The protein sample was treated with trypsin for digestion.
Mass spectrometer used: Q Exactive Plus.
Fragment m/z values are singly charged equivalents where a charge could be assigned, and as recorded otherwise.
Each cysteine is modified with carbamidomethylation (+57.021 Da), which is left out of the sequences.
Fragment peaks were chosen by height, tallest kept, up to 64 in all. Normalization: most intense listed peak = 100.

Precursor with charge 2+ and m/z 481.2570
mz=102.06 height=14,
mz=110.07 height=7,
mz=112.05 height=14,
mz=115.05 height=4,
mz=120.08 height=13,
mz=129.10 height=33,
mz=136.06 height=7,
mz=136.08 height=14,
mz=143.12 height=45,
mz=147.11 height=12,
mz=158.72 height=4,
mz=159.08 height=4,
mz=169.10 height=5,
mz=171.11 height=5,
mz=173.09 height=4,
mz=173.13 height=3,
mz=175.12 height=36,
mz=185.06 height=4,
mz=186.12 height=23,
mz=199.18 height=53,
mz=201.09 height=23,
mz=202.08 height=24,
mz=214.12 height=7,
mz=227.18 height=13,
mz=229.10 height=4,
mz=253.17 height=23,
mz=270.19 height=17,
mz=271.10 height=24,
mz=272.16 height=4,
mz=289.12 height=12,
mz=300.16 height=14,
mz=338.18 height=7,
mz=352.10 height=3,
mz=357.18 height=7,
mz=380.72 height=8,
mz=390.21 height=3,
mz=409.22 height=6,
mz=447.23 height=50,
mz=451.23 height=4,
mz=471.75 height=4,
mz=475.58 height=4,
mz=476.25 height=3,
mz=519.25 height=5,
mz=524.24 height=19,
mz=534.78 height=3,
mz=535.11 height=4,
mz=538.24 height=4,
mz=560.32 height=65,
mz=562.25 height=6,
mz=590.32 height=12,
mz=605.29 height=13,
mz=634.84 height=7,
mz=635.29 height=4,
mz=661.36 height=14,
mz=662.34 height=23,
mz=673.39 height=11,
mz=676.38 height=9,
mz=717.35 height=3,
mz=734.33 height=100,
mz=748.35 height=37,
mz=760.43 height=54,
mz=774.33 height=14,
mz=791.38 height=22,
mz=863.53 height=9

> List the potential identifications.
SNSLLGQSR
How sure: 99%
Runners-up: -

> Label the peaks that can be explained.
y1	175.12
y3	390.21
y4	447.23
y5	560.32
y6	673.39
y7	760.43
y7++	380.72
b2	202.08
b3	289.12
b2-NH3	185.06
b3-H2O	271.10

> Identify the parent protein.
Serine/arginine repetitive matrix protein 2 (SRRM2, Q9UQ35), residues 1150 to 1158.

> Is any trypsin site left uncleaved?
No missed sites.